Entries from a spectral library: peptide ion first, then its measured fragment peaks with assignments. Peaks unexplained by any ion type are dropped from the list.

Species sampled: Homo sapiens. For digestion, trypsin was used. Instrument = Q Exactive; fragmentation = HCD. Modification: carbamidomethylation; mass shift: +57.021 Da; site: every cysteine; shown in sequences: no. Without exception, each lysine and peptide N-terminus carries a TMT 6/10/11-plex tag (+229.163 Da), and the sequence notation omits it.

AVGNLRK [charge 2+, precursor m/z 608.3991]
{599.887, 100} precursor-NH3^2+
{230.170, 50} tag ion
{376.276, 24} y1
{301.208, 19} b1
{273.212, 11} a1
{915.593, 10} y6
{400.276, 9} b2
{571.340, 8} b4
{816.524, 8} y5
{599.389, 7} precursor-H2O^2+
{840.525, 6} b6
{684.429, 6} b5
{372.280, 5} a2
{742.477, 4} y4-NH3
{420.765, 4} b6^2+
{457.297, 4} b3
{515.351, 4} y2-NH3
{898.569, 4} y6-NH3
{823.501, 3} b6-NH3
{628.433, 3} y3-NH3
{532.378, 2} y2
{656.428, 2} a5
{645.459, 1} y3
{543.344, 1} a4
{812.534, 1} a6
{371.742, 1} y4-NH3^2+
Conf.: secure

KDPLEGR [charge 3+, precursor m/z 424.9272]
{571.320, 100} y5
{351.731, 93} b2^2+
{230.170, 50} tag ion
{232.140, 39} y2
{175.119, 18} y1
{158.092, 9} y1-NH3
{456.800, 9} b4^2+
{294.217, 7} b1^2+
{400.257, 7} b3^2+
{521.320, 7} b5^2+
{215.113, 4} y2-NH3
{340.187, 4} int(PLE)
{361.183, 3} y3
{553.309, 3} y5-H2O
{554.293, 2} y5-NH3
Conf.: secure

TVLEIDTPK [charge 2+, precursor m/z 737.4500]
{230.170, 100} tag ion
{473.328, 92} y2
{672.413, 64} b4
{900.523, 57} b6
{574.376, 55} y3
{331.218, 49} b1
{430.286, 43} b2
{376.275, 42} y1
{543.370, 34} b3
{303.223, 17} a1
{1001.572, 16} b7
{689.402, 16} y4
{785.496, 15} b5
{402.291, 15} a2
{1044.613, 12} y7
{931.529, 9} y6
{802.483, 9} y5
{644.417, 8} a4
{556.366, 7} y3-H2O
{728.443, 7} precursor-H2O^2+
{1143.681, 7} y8
{973.577, 5} a7
{515.376, 5} a3
{757.501, 5} a5
{412.275, 4} b2-H2O
{913.521, 3} y6-H2O
{882.517, 2} b6-H2O
{229.118, 2} int(ID)
{243.134, 2} int(LE)
{342.202, 2} int(VLE)
{215.139, 2} int(LE-CO)
{201.123, 2} int(ID-CO)
{671.394, 2} y4-H2O
{217.082, 2} int(DT)
{358.265, 2} y1-H2O
Conf.: secure

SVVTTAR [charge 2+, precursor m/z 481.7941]
{175.119, 100} y1
{230.170, 84} tag ion
{416.272, 51} b2
{515.340, 45} b3
{616.387, 31} b4
{158.092, 31} y1-NH3
{317.202, 28} b1
{717.439, 23} b5
{598.376, 22} b4-H2O
{229.129, 19} y2-NH3
{699.426, 17} b5-H2O
{547.320, 15} y5
{646.389, 13} y6
{246.156, 11} y2
{472.789, 10} precursor-H2O^2+
{388.276, 10} a2
{330.178, 5} y3-NH3
{448.250, 5} y4
{689.440, 5} a5
{347.204, 5} y3
{487.346, 4} a3
{289.207, 4} a1
{157.108, 3} y1-H2O
{431.225, 3} y4-NH3
Conf.: secure

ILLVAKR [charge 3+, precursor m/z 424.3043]
{230.170, 100} tag ion
{456.339, 96} b2
{569.422, 77} b3
{175.119, 67} y1
{343.254, 66} b1
{586.388, 40} y3-NH3
{464.829, 38} y6^2+
{315.260, 28} a1
{668.490, 23} b4
{815.566, 14} y5
{515.350, 14} y2-NH3
{429.302, 14} int(AK)
{685.457, 13} y4-NH3
{548.896, 13} b6^2+
{928.651, 12} y6
{227.176, 11} int(LL)
{702.482, 10} y4
{408.286, 9} y5^2+
{528.375, 9} int(VAK)
{603.416, 8} y3
{158.092, 8} y1-NH3
{798.539, 8} y5-NH3
{739.528, 8} b5
{199.181, 7} int(LL-CO)
{541.429, 7} a3
{428.344, 5} a2
{641.457, 3} int(LVAK)
{911.626, 3} y6-NH3
{418.299, 3} precursor-H2O^3+
Conf.: secure

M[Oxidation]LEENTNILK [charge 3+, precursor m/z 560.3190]
{376.276, 100} y1
{489.360, 81} y2
{230.170, 72} tag ion
{490.290, 20} b2
{555.335, 17} b3-CH4SO
{602.444, 16} y3
{748.374, 16} b4
{619.331, 16} b3
{798.419, 15} b5-CH4SO
{684.378, 14} b4-CH4SO
{377.205, 13} b1
{862.415, 10} b5
{426.291, 9} b2-CH4SO
{1013.513, 6} b7-CH4SO
{716.490, 5} y4
{462.294, 4} a2
{945.451, 4} b6-H2O
{699.462, 2} y4-NH3
{359.249, 2} y1-NH3
{1077.507, 2} b7
Conf.: secure